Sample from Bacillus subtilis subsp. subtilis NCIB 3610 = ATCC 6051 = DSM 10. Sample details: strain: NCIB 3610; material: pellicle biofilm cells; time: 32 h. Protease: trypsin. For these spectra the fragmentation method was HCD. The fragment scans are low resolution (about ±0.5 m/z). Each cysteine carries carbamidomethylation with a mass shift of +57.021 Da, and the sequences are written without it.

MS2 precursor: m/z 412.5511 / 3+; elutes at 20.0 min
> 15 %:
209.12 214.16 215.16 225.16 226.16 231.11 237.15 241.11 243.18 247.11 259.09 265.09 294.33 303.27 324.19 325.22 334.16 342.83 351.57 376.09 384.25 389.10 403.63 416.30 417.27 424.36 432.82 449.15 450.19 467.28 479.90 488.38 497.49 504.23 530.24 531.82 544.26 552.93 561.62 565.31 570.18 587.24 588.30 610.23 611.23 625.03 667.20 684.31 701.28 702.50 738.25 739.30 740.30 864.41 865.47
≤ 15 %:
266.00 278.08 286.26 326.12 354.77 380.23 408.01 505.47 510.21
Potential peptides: {"LEEYNGNLKR": "confident"}
Mods: none
Error: +0.7 ppm
Explained intensity: 36%
Species: Bacillus subtilis
Observed mass: 1234.631 Da
Marked peaks: 215.16 a(2), 243.18 b(2), 294.33 y(5)++, 303.27 y(2), 351.57 y(6)++, 416.30 y(3), 417.27 y(3) iso1, 432.82 y(7)++, 467.28 b(8)++, 497.49 y(8)++, 530.24 y(4), 561.62 y(9)++, 587.24 y(5), 588.30 y(5) iso1, 701.28 y(6), 864.41 y(7), 865.47 y(7) iso1